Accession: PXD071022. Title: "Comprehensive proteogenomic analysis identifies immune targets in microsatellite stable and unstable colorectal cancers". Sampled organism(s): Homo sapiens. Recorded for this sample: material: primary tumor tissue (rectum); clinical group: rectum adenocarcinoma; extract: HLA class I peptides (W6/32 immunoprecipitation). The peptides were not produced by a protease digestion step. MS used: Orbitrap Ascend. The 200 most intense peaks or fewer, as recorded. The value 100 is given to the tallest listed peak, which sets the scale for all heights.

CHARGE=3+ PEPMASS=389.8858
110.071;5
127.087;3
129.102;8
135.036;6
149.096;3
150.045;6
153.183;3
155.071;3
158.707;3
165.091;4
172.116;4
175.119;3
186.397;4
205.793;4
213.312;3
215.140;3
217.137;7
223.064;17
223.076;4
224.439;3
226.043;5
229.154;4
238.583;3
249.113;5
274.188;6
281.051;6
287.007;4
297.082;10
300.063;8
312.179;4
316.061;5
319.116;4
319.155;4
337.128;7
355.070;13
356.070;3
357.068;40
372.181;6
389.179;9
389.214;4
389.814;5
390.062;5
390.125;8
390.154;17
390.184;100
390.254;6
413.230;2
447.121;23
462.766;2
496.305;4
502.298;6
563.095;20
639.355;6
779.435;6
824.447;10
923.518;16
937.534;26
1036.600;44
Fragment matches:
110.071  imm(H)
217.137  a2
274.188  y2
502.298  y4
639.355  y5
779.435  b6
923.518  y7
1036.600  y8
Possible peptides: {"MLQRHIDRV": 0.99}
Molecular formula: C49H86N18O13S
Calculated mass: 1166.6342 Da
Share of listed intensity explained: 18%
Bond coverage: 6 of 8
Taxon: Homo sapiens
Measured neutral mass: 1166.636 Da
Order not shown by the fragments: Q3-R4, R8-V9